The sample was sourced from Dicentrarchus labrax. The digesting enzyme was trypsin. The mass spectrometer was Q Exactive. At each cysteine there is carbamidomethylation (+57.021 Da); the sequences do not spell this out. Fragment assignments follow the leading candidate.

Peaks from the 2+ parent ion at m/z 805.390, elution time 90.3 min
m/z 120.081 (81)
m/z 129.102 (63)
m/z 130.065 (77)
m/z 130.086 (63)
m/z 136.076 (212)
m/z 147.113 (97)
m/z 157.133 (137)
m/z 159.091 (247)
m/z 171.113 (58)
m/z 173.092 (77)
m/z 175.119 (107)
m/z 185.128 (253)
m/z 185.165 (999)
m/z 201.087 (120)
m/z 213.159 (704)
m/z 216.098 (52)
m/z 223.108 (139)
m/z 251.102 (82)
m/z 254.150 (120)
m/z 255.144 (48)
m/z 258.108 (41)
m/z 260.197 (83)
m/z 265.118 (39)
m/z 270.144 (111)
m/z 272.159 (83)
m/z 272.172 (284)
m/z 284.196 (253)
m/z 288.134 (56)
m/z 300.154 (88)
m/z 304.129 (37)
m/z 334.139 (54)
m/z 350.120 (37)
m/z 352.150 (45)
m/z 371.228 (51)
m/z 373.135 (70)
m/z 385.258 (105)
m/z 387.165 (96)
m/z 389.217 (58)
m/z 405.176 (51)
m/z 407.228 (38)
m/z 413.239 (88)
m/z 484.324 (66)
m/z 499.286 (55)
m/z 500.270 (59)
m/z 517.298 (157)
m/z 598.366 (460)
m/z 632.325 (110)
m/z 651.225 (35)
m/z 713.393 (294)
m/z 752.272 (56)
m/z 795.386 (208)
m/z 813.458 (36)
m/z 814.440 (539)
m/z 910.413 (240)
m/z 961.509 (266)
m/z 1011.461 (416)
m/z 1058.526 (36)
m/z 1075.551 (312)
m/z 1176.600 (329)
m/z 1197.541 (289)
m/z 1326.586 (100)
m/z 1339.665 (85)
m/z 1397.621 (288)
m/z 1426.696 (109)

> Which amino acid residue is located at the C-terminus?
It is lysine (K).

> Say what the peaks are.
  185.165 a2
  213.159 b2
  1011.461 y8
  1197.541 y9
  1397.621 y11
  284.196 b3
  159.091 imm(W)
  910.413 y7
  136.076 imm(Y)
  795.386 y6
  517.298 y4
  201.087 internal-AE
  632.325 y5
  1326.586 y10
  147.113 y1
  387.165 internal-AEW
  300.154 internal-VAE
  413.239 b4
  260.197 y2
  173.092 internal-AE-CO
  373.135 internal-DQE
  129.102 y1-H2O
  130.086 y1-NH3
  500.270 y4-NH3
  171.113 internal-VA
  288.134 internal-WT
  499.286 y4-H2O
  371.228 y3-H2O
  258.108 internal-QE

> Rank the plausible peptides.
IVAEWTDYDQEIK, probability 0.99
Looks chimeric with: IASYTNFTNNVLPR/2 at m/z 805.42, with y1 175.119, b2 185.128, b3 272.159, y2 272.172, y3 385.258, y4 484.324, y5 598.366, y7 813.458